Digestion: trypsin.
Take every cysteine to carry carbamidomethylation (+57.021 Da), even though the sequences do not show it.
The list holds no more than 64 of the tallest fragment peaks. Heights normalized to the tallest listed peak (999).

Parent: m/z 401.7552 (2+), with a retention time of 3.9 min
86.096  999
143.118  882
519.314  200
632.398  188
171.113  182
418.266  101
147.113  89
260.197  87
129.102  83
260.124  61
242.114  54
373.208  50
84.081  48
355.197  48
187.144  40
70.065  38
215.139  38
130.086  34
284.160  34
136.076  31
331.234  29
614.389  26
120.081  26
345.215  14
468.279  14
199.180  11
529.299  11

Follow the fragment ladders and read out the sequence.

Precursor: m/z 401.7552; charge: 2+; neutral mass: 801.496 Da.

We read the y series from the C-terminus, starting from water plus a proton (19.018):
y1 147.113: +128.095 = K
y2 260.197: +113.084 = L/I
y3 331.234: +71.037 = A
y4 418.266: +87.032 = S
y5 519.314: +101.048 = T
y6 632.398: +113.084 = L/I
Going from the last y ion to the whole peptide (MH+): 170.11 = perhaps A + V, or G + L/I (order unknown)

Result: <170.11>LTSALK, incomplete where a mass is shown. Read L as L or I.

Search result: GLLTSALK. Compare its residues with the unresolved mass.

- GL: calculated 170.106, observed 170.11
Calculated mass 801.496 Da; observed 801.496 Da.

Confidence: 0.99
Assigned peaks: 84.08 immonium K-NH3 | 86.10 immonium L/I | 129.10 y1-H2O | 130.09 y1-NH3 | 143.12 a2 | 147.11 y1 | 171.11 b2 | 187.14 LT-CO internal | 215.14 LT internal | 242.11 TSA-H2O internal | 260.12 TSA internal | 260.20 y2 | 331.23 y3 | 373.21 LTSA internal | 418.27 y4 | 519.31 y5 | 614.39 y6-H2O | 632.40 y6